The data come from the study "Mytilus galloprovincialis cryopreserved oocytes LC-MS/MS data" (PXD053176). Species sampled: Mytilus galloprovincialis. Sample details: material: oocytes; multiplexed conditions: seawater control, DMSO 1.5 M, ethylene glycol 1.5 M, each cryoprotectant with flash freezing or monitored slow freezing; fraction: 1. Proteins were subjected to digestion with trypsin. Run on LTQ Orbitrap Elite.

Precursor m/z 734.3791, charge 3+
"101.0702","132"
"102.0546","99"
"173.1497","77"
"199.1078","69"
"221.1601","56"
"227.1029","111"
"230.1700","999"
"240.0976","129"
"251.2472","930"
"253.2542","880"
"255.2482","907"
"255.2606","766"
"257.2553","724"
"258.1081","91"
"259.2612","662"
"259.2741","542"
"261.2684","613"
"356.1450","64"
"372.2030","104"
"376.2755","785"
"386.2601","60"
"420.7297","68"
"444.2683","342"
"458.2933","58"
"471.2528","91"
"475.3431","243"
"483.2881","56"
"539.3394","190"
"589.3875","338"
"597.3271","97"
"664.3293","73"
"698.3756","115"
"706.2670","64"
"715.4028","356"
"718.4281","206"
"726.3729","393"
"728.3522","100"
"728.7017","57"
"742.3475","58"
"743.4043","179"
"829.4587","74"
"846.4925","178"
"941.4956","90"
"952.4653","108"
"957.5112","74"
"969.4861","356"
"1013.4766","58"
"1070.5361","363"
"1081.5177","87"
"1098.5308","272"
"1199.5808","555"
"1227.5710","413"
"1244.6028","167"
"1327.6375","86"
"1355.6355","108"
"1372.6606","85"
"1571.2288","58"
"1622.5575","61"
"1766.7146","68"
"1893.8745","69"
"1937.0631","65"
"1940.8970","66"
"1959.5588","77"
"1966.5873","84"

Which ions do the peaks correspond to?
376.28 y1 | 475.34 y2 | 589.39 y3 | 718.43 y4 | 846.49 y5 | 743.40 b4 | 372.20 b4++ | 420.73 b5++ | 969.49 b6 | 1098.53 b7 | 1227.57 b8 | 1355.64 b9 | 742.35 b10++ | 829.46 y5-NH3 | 957.51 y6-NH3 | 483.29 b2-NH3 | 597.33 b3-NH3 | 726.37 b4-NH3 | 952.47 b6-NH3 | 1081.52 b7-NH3 | 715.40 a4 | 941.50 a6 | 1070.54 a7 | 1199.58 a8 | 1327.64 a9 | 728.70 parent-NH3+++ | 356.15 EPE internal | 101.07 Imm-Q | 102.05 Imm-E | 230.17 cleaved tag

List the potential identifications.
[TMT6plex]-NRNEPEEEQQENVK[TMT6plex]
Certainty: 99%

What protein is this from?
Thiamine pyrophosphokinase (MGAL_10B063990, A0A8B6FZL7), residues 369 to 382.

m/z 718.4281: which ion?
The peak at m/z 718.4281 is the ion y4, which here means the last 4 residues (ENVK), charge 1+.

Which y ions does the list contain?
y1, y2, y3, y4 and y5.

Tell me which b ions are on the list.
b4, b5, b6, b7, b8, b9 and b10.